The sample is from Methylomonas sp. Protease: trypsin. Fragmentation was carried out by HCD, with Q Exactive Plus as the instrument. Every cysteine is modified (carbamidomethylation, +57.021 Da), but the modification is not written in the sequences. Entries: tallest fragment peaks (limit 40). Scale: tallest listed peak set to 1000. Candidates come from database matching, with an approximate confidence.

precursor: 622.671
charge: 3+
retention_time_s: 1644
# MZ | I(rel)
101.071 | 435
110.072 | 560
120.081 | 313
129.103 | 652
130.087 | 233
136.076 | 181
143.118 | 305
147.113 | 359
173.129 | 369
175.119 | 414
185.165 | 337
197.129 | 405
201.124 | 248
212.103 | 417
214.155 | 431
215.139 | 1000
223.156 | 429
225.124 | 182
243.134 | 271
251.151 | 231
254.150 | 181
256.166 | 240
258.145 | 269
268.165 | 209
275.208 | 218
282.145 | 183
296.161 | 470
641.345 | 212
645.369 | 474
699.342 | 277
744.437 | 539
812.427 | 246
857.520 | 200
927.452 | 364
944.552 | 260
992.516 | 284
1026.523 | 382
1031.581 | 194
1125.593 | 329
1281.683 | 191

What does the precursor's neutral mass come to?
1864.991 Da, found by subtracting 1.00728 from the m/z and multiplying the difference by 3.

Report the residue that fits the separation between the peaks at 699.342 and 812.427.
Delta = 113.085; match: leucine or isoleucine (L/I) (residue mass 113.084).

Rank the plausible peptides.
{"ELAASIGVVVDIHDGDKK": "near certain, 99%"}

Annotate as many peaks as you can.
110.072 H immonium; 129.103 y1-H2O; 130.087 y1-NH3; 147.113 y1; 215.139 a2; 225.124 b2-H2O; 243.134 b2; 256.166 LAA internal; 258.145 SIG internal; 275.208 y2; 296.161 b3-H2O; 641.345 y12 2+; 699.342 y6; 812.427 y7; 927.452 y8; 1026.523 y9; 1125.593 y10; 1281.683 y12
Likely co-fragmented peptide: NPSSIVSALGAAR/2 at m/z 621.84, with 175.119 y1; 212.103 b2; 645.369 y7; 744.437 y8; 857.520 y9; 944.552 y10; 1031.581 y11